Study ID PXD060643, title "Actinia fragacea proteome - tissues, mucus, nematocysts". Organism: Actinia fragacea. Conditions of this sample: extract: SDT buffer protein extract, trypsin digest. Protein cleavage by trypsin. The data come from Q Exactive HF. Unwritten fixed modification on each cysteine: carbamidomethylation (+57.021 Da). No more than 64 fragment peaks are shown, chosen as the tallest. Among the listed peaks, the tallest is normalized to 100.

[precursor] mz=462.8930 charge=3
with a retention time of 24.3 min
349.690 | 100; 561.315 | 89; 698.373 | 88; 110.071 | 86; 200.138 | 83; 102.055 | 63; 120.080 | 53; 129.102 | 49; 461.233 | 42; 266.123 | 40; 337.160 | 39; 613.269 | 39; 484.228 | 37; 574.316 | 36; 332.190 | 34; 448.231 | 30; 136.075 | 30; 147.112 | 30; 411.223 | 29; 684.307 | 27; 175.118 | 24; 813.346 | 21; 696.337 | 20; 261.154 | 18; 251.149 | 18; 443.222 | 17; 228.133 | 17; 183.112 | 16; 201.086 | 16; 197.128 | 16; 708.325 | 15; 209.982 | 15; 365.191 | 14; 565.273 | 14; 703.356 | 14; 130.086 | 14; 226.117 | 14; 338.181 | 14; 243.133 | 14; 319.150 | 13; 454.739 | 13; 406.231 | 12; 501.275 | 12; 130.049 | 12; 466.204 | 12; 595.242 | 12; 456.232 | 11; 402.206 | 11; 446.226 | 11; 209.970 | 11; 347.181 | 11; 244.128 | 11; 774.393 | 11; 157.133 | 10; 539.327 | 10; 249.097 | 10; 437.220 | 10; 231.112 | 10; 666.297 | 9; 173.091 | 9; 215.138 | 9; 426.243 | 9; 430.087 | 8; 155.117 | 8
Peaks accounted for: y1 at 147.112; y2 at 261.154; y3 at 332.190; y4 at 461.233; y5 at 574.316; y6 at 703.356; y7 at 774.393; b2 at 266.123; b3 at 337.160; b4 at 484.228; b5 at 613.269; b6 at 684.307; b7 at 813.346; y1-H2O at 129.102; y1-NH3 at 130.086; y2-NH3 at 244.128; y4-H2O at 443.222; b2-NH3 at 249.097; b3-H2O at 319.150; b6-H2O at 666.297; a4 at 456.232; immonium E at 102.055; immonium H at 110.071; immonium F at 120.080
Top hit: HQAFEAEIEANK (almost certain)
Formula: C60H91N17O21; Calculated mass: 1385.6575 Da; Precursor mass error: -0.3 ppm; Share of listed intensity explained: 45%; Protein match: Spectrin alpha chain, non-erythrocytic 1-like (LOC116308157, A0A6P8J9G7); Residues: 1538-1549; Measured neutral mass: 1385.657 Da; Residues whose order the peaks leave open: H1-Q2